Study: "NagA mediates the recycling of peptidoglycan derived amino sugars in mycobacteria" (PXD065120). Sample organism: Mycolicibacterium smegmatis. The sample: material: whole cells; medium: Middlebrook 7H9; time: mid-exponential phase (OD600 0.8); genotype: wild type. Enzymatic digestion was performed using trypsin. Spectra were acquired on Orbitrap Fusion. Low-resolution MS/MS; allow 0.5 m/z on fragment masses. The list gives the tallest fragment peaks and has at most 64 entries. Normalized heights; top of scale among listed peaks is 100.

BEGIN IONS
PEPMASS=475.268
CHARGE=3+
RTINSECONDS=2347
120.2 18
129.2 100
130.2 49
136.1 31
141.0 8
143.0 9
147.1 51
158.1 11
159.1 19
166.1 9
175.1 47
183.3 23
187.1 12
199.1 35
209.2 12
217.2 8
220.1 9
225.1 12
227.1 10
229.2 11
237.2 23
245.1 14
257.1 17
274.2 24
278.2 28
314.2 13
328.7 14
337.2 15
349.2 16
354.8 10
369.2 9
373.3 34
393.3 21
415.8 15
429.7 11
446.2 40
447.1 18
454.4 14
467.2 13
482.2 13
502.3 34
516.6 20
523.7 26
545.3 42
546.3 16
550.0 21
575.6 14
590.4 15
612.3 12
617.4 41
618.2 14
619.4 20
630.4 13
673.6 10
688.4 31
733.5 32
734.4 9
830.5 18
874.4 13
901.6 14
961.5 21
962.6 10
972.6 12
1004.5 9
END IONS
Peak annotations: 175.1: y1, 617.4: y5, 199.1: a2, 502.3: y4, 373.3: y3, 688.4: y6, 274.2: y2, 550.0: y10^2, 961.5: y9, 619.4: b6-18, 618.2: y5 13C, 874.4: y8, 209.2: b2-18, 158.1: y1-17, 962.6: y9 13C, 227.1: b2
Assignment: LIVHSSVADEVVR
Chance of being right: 99%
Calculated monoisotopic mass: 1422.7831 Da; Taxon: Mycolicibacterium smegmatis